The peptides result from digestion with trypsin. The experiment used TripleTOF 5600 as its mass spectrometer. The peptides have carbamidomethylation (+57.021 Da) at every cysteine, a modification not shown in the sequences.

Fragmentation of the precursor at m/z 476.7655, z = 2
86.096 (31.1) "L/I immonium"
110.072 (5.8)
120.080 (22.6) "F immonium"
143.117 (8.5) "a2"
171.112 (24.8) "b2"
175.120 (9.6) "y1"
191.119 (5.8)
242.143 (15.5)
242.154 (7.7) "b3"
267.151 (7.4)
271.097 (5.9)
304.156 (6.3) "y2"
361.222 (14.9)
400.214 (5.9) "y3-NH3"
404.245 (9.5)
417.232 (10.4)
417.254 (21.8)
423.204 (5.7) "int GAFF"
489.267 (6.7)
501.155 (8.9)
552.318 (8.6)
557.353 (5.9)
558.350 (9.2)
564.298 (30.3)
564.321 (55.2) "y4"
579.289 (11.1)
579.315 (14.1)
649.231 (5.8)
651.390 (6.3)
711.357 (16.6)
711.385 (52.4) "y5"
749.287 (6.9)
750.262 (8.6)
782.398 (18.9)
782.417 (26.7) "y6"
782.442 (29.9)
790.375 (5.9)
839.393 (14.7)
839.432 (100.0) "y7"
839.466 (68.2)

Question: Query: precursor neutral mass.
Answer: Neutral mass: 951.516 Da; formula: (m/z − 1.00728) × 2.

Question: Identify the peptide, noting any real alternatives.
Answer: LGAFFLER (confidence 99%)

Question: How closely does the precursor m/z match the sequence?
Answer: Calculated m/z: 476.7662; error: -1.4 ppm.

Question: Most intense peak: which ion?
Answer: The peak at m/z 839.432 is assigned to y7, which represents the last 7 residues (GAFFLER), charge 1+.

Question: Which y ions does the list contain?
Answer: y1, y2, y4, y5, y6 and y7.